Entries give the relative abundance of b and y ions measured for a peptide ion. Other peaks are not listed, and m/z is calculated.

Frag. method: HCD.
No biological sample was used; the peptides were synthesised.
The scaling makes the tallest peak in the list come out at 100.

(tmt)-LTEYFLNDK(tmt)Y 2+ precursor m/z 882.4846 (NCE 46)
343.254 75 b1
444.302 47 b2
539.339 43 y2
573.345 100 b3
654.366 6 y3
736.408 38 b4
768.409 6 y4
881.493 4 y5
883.476 14 b5
996.560 3 b6
1028.561 2 y6
1110.603 1 b7
1225.630 2 b8

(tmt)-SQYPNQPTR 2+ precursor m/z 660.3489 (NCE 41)
175.119 50 y1
276.167 3 y2
317.202 40 b1
373.219 26 y3
445.261 89 b2
501.278 8 y4
608.324 100 b3
615.321 3 y5
712.374 50 y6
819.420 35 b5
875.437 20 y7
947.478 17 b6
1003.496 11 y8

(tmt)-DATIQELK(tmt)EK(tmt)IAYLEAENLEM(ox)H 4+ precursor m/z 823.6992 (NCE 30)
156.077 100 y1
303.112 34 y2
345.197 3 b1
432.155 9 y3
545.239 3 y4
615.375 6 b10³⁺
653.069 16 b11³⁺
659.282 3 y5
676.748 19 b12³⁺
679.408 3 b8²⁺
731.103 19 b13³⁺
743.930 3 b9²⁺
768.798 19 b14³⁺
811.812 38 b15³⁺
835.491 19 b16³⁺
859.361 3 y7
878.505 41 b17³⁺
887.467 3 b6
916.519 62 b18³⁺
954.214 34 b19³⁺
997.228 81 b20³⁺
1014.619 3 b12²⁺
1046.240 38 b21³⁺

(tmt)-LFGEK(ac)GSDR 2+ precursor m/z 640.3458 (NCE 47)
175.119 100 y1
290.146 5 y2
343.254 39 b1
377.178 3 y3
434.199 9 y4
490.323 13 b2
547.344 12 b3
604.305 13 y5
676.387 16 b4
790.369 4 y7
937.437 2 y8
1105.573 3 b8

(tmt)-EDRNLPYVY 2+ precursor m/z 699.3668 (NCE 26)
182.081 6 y1
281.150 7 y2
359.213 5 b1
372.696 3 b4²⁺
429.238 8 b5²⁺
474.240 10 b2
477.764 6 b6²⁺
541.266 11 y4
559.296 40 b7²⁺
608.830 100 b8²⁺
630.341 4 b3
654.350 2 y5
744.384 3 b4
857.468 11 b5
924.494 11 y7
1039.521 7 y8
1117.584 10 b7
1216.652 4 b8

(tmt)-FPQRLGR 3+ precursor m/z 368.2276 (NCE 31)
173.116 3 y3²⁺
175.119 19 y1
232.140 22 y2
251.166 3 y4²⁺
315.196 1 y5²⁺
345.224 40 y3
363.722 63 y6²⁺
377.239 100 b1
379.729 17 b4²⁺
474.291 47 b2
602.350 11 b3
726.437 9 y6

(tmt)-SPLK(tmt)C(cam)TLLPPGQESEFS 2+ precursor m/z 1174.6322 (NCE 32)
253.118 2 y2
317.202 8 b1
527.339 2 b3
686.425 40 b8²⁺
734.952 5 b9²⁺
811.989 1 b11²⁺
876.018 4 b12²⁺
880.368 9 y8
940.539 4 b13²⁺
977.421 100 y9
984.055 2 b14²⁺
1044.628 3 b5
1048.577 5 b15²⁺
1090.505 2 y10
1122.111 2 b16²⁺
1145.675 7 b6
1258.759 25 b7
1371.843 50 b8

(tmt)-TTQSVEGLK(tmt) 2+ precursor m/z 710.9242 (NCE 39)
331.218 64 b1
376.276 100 y1
431.266 3 y6²⁺
432.266 38 b2
489.360 19 y2
546.381 96 y3
560.324 41 b3
647.356 55 b4
675.424 61 y4
746.425 34 b5
774.492 23 y5
861.524 33 y6
875.467 40 b6
932.489 31 b7
989.583 12 y7
1045.573 20 b8
1090.631 22 y8

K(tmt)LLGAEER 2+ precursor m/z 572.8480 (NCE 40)
175.119 100 y1
304.162 74 y2
321.231 7 b4²⁺
356.750 2 b5²⁺
433.204 3 y3
471.349 44 b2
504.241 3 y4
561.263 10 y5
584.433 21 b3
641.455 30 b4
674.347 11 y6
712.492 26 b5
787.431 6 y7
841.534 31 b6

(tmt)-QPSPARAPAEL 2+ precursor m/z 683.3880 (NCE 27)
261.145 1 y2
358.229 100 b1
429.234 7 y4
433.756 9 b6²⁺
455.282 3 b2
469.274 10 b7²⁺
500.271 3 y5
504.777 1 y10²⁺
542.314 5 b3
553.319 3 b9²⁺
617.841 31 b10²⁺
656.373 1 y6
710.403 2 b5
824.462 3 y8
866.505 1 b6
1008.547 44 y10

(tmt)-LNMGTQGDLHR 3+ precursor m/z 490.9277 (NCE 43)
156.593 4 y2²⁺
175.119 53 y1
213.135 2 y3²⁺
312.178 15 y2
343.254 24 b1
425.262 33 y3
457.297 100 b2
540.289 6 y4
588.338 18 b3
597.310 24 y5
645.359 24 b4
725.369 8 y6
746.407 3 b5
826.417 3 y7

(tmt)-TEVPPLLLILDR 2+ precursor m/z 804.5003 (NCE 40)
175.119 66 y1
290.146 5 y2
331.218 23 b1
403.230 4 y3
460.260 100 b2
516.314 5 y4
559.329 50 b3
629.398 4 y5
656.382 4 b4
742.482 4 y6
855.566 2 y7
866.518 16 b6
952.619 7 y8
979.603 7 b7
1049.672 22 y9
1092.687 2 b8
1148.740 4 y10
1277.783 2 y11

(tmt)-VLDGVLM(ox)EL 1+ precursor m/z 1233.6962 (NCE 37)
329.239 65 b1
408.180 2 y3
442.323 30 b2
557.350 100 b3
614.371 83 b4
713.440 72 b5
826.524 31 b6
973.559 2 b7

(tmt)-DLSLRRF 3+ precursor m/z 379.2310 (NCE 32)
166.086 1 y1
239.648 2 y3²⁺
296.190 6 y4²⁺
322.187 10 y2
339.706 4 y5²⁺
345.197 100 b1
396.248 79 y6²⁺
407.753 7 b5²⁺
458.281 39 b2
485.803 2 b6²⁺
545.313 25 b3